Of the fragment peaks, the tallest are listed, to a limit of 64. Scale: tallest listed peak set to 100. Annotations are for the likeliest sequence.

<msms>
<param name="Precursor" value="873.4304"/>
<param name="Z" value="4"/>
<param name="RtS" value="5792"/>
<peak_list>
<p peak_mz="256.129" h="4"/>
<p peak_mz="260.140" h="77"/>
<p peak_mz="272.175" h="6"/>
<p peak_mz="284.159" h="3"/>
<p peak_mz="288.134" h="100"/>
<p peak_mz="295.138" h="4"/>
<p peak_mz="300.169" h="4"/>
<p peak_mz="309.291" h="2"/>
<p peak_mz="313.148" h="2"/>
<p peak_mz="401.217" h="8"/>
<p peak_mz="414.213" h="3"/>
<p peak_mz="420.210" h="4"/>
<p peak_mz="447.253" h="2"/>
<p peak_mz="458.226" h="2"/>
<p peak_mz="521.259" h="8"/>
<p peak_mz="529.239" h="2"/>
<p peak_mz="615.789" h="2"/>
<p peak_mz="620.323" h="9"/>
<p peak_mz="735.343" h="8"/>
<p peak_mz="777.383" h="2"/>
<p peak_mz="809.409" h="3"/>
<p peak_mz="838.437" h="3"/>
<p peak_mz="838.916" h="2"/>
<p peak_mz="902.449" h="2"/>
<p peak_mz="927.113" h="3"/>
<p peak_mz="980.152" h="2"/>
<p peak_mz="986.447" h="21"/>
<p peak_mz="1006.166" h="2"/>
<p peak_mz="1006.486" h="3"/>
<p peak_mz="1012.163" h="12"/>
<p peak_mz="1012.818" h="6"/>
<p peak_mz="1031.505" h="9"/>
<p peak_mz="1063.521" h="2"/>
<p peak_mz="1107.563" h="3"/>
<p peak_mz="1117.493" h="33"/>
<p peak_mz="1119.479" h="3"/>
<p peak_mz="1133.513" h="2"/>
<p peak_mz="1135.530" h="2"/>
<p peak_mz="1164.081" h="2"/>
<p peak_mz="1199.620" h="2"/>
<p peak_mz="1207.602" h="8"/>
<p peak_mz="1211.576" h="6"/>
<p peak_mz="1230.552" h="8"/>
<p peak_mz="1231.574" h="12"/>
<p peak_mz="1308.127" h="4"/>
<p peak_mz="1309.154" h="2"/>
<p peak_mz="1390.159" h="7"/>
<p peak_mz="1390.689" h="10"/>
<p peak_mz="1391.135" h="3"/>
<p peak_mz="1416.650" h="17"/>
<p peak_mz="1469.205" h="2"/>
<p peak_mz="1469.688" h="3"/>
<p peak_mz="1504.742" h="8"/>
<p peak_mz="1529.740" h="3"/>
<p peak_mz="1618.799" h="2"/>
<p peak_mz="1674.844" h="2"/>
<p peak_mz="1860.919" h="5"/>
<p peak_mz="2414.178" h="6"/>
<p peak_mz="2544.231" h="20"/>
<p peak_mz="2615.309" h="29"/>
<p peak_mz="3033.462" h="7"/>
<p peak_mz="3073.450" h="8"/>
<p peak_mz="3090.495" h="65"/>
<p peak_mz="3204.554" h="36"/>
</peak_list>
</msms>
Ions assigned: 420.210 y4 | 521.259 y5 | 620.323 y6 | 735.343 y7 | 986.447 y9 | 1117.493 y10 | 615.789 y11(2+) | 1416.650 y12 | 1529.740 y13 | 2544.231 y22 | 2615.309 y23 | 1308.127 y23(2+) | 3033.462 y27 | 3090.495 y28 | 288.134 b2 | 401.217 b3 | 3073.450 y28-17 | 260.140 a2 | 256.129 int PGT | 272.175 int WL-28 | 300.169 int WL | 313.148 int GPGT
ID: TWLGPGTYAMSLTRPDTIIWIMNHDVTGSEK - 0.90
Modifications: none; Theoretical neutral mass: 3489.7061 Da; Explained intensity: 69%; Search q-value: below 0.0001; Protein's organism: Sordaria macrospora; Observed mass: 3489.692 Da

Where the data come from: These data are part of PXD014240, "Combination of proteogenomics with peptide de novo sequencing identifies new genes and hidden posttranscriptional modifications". Sample organism: Sordaria macrospora. Sample details: strain: R19027 (wild type); genotype: wild type; genome: PRJNA391581; material: mycelium; time: 7 days; medium: BMM liquid medium; method: trypsin digestion, pH 8. Digestion was done with trypsin.